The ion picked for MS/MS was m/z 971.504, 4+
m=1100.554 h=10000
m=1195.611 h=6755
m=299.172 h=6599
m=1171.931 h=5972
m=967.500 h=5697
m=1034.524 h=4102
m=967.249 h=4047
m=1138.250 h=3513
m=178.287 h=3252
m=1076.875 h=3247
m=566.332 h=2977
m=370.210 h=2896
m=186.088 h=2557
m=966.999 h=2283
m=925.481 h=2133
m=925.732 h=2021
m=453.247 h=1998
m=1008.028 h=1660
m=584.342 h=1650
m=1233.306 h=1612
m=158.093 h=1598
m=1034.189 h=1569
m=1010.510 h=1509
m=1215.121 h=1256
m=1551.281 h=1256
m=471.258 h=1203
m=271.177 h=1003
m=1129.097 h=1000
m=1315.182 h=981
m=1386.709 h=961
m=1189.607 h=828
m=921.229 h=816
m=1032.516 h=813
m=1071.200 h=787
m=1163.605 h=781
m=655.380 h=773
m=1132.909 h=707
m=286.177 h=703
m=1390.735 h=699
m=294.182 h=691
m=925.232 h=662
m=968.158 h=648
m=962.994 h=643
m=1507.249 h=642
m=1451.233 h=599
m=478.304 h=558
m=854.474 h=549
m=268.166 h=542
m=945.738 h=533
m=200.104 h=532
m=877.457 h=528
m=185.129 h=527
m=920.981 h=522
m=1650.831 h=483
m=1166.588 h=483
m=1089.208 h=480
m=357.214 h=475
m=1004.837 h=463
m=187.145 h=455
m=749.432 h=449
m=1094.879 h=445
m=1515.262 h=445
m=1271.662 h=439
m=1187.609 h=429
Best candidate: NALATIAQAQEE[Methyl]SLGDNKPADDLLNLE[Methyl]GVDRDLAFK [about even] or NALATIAQAQEE[Methyl]SLGDNKPADDLLNLEGVD[Methyl]RDLAFK [less likely] or NALATIAQAQE[Methyl]ESLGDNKPADDLLNLE[Methyl]GVDRDLAFK [less likely]
These differ only in where the modification sits.
Labelled peaks, assuming the first: a2+ (158.093), internal AL (185.129), b2+ (186.088), internal AQ (200.104), internal LAT-H2O (268.166), a3+ (271.177), internal LAT (286.177), y2+ (294.182), b3+ (299.172), internal ALAT (357.214), b4+ (370.210), b5-H2O+ (453.247), b5+ (471.258), y4+ (478.304), b6-H2O+ (566.332), b6+ (584.342), b7+ (655.380), y6+ (749.432), b9+ (854.474), y34++++ (925.232), y34++++ M+1 (925.481), y34++++ M+2 (925.732), precursor-H2O++++ (966.999), precursor-NH3++++ (967.249), precursor-NH3++++ M+1 (967.500), y18++ (1008.028), y27+++ (1010.510), y28+++ (1034.189), y28+++ M+1 (1034.524), y29+++ (1076.875), y30+++ (1100.554), y20++ (1129.097), y31+++ (1138.250), y10+ (1163.605), y32+++ (1171.931), y33+++ (1195.611), y22++ (1215.121), y34+++ (1233.306), y23++ (1271.662), y24++ (1315.182), y25++ (1386.709), y12+ (1390.735), y26++ (1451.233), y27++ (1515.262)

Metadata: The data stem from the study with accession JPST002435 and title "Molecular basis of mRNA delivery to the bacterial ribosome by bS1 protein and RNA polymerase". The sample originates from Escherichia coli. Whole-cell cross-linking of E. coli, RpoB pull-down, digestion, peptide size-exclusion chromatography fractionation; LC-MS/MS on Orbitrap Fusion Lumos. Recorded for this sample: fraction: peptide SEC fraction 5. Protein digestion was performed with trypsin. Instrument: Orbitrap Fusion Lumos, HCD.